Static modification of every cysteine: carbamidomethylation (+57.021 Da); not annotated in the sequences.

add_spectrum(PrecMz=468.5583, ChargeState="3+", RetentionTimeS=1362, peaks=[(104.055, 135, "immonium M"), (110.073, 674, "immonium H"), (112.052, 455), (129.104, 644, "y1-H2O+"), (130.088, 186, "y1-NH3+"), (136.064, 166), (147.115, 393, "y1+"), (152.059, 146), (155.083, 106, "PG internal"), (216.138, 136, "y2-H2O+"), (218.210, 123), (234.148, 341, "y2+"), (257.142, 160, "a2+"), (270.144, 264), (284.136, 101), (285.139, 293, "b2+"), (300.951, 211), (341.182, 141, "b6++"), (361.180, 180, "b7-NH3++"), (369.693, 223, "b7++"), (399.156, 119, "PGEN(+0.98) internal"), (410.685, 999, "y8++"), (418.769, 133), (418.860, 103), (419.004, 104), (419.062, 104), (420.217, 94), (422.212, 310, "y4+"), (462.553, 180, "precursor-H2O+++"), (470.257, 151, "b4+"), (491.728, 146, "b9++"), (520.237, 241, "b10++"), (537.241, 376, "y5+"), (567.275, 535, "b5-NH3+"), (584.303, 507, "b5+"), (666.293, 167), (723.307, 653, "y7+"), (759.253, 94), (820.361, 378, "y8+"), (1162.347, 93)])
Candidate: HFKGNPGEN(+0.98)GMSK
How sure: very high, 99%
PTMs: deamidation on N9 | Elemental formula: C59H90N18O20S | Calculated monoisotopic mass: 1402.6299 Da | Mass error: +16.4 ppm | Share of listed intensity explained: 78% | Measured neutral mass: 1402.653 Da | Residues the ladder does not order: H1-F2, K3-G4

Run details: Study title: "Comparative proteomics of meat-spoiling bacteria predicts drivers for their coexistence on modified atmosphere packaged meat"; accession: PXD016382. Conditions of this sample: material: bacterial cells; medium: meat simulation medium; time: exponential growth phase. For digestion, trypsin was used. For these measurements the instrument was Q Exactive HF-X and fragmentation was done by HCD.